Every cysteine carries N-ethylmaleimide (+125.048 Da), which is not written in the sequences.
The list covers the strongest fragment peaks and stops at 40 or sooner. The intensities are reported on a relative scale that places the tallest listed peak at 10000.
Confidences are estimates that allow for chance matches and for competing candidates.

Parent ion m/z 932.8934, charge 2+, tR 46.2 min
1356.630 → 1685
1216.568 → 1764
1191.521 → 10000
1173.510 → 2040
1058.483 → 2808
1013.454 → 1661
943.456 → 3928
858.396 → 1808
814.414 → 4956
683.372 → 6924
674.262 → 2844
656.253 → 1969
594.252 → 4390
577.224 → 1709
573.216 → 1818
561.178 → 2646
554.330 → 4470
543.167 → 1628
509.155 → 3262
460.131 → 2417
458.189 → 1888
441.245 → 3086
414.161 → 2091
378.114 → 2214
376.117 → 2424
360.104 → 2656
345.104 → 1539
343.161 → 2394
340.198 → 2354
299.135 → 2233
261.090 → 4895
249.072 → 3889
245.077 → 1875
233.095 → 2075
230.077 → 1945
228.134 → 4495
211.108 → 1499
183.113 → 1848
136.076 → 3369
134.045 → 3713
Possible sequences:
1) INDDDTPK[GG]TLEMEDD	99%
Calculated monoisotopic mass: 1863.7680 Da | Share of listed intensity explained: 74% | Backbone bonds with an ion: 10 of 14 | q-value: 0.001 | Protein match: Small ubiquitin-related modifier (smo-1, P55853) | Protein positions: 64-78 | Cleavage: one end was not made by the enzyme | Residues the ladder does not order: I1-N2, P7-K8, T9-E11
Assigned peaks:
134.045,y1
211.108,b2-NH3
228.134,b2
230.077,int. ND
233.095,int. EM-CO
245.077,int. ED
249.072,y2
261.090,int. EM
340.198,int. PK[GG]
343.161,b3
345.104,int. NDD
360.104,y3-H2O
376.117,int. MED
378.114,y3
441.245,int. TPK[GG]
458.189,b4
460.131,int. NDDD
509.155,y4
554.330,int. PK[GG]TL
573.216,b5
656.253,b6-H2O
674.262,b6
683.372,int. PK[GG]TLE
814.414,int. PK[GG]TLEM
1013.454,b8
1173.510,y9-H2O
1191.521,y9
1356.630,b11

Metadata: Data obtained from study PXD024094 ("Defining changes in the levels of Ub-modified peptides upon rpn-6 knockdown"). Sampled organism(s): Caenorhabditis elegans. Experimental condition: material: whole worms; genotype: wild type; time: day 5 of adulthood; extract: diGly (K-ε-GG) peptide enrichment; treatment: rpn-6 RNAi. The digest was prepared with trypsin. Mass spectrometer Q Exactive HF, fragmentation HCD.